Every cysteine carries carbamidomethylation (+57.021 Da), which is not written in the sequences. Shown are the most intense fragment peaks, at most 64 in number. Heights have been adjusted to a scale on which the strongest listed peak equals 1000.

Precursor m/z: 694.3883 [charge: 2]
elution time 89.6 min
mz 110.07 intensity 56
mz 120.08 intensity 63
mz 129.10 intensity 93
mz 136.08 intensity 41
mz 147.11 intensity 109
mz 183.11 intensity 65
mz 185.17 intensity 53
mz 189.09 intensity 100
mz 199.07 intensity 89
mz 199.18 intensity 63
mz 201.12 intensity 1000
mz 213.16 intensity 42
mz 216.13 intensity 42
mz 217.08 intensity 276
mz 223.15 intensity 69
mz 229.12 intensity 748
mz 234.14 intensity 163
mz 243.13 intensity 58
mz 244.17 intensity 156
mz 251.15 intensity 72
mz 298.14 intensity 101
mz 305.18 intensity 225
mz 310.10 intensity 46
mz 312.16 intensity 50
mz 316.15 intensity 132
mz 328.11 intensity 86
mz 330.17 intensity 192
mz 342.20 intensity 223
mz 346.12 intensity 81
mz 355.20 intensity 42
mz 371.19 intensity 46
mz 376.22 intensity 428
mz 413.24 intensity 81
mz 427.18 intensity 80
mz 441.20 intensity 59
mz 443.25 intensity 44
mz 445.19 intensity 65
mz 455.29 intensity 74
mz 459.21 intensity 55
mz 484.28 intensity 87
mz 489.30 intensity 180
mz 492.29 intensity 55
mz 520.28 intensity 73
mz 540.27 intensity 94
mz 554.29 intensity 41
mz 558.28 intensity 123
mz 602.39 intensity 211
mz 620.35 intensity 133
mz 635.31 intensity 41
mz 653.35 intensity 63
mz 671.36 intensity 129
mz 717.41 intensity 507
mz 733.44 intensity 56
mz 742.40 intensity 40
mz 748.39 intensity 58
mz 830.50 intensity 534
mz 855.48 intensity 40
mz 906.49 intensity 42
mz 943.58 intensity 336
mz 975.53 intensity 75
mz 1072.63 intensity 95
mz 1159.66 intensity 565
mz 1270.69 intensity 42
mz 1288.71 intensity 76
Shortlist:
1. VESELLDLIAASK (secure)
Calculated monoisotopic mass: 1386.7606 Da
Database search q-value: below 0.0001
Taxon: Solanum lycopersicum
Neutral mass: 1386.762 Da
Fragment assignments:
y(1)-H2O 129.10
y(1) 147.11
internal ES-CO 189.09
internal ES-H2O 199.07
a(2) 201.12
y(2)-H2O 216.13
internal ES 217.08
b(2) 229.12
y(2) 234.14
internal EL 243.13
b(3)-H2O 298.14
y(3) 305.18
internal SEL-H2O 312.16
b(3) 316.15
internal ESE-H2O 328.11
internal SEL 330.17
internal LLD 342.20
internal ESE 346.12
y(4) 376.22
internal DLIA 413.24
b(4)-H2O 427.18
internal SELL 443.25
b(4) 445.19
internal LLDL 455.29
internal ESEL 459.21
y(5) 489.30
b(5)-H2O 540.27
b(5) 558.28
y(6) 602.39
b(6)-H2O 653.35
b(6) 671.36
y(7) 717.41
y(8) 830.50
y(9) 943.58
y(10) 1072.63
y(11) 1159.66
y(12)-H2O 1270.69
y(12) 1288.71

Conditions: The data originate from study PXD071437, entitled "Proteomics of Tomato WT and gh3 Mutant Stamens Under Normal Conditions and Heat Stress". Sample origin: Solanum lycopersicum. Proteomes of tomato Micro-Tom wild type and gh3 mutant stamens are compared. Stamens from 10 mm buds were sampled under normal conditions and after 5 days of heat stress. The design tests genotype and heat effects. Sample conditions: strain: Micro-Tom; material: stamens from 10 mm floral buds. Digestion protease: trypsin. Note that the instrument was Q Exactive.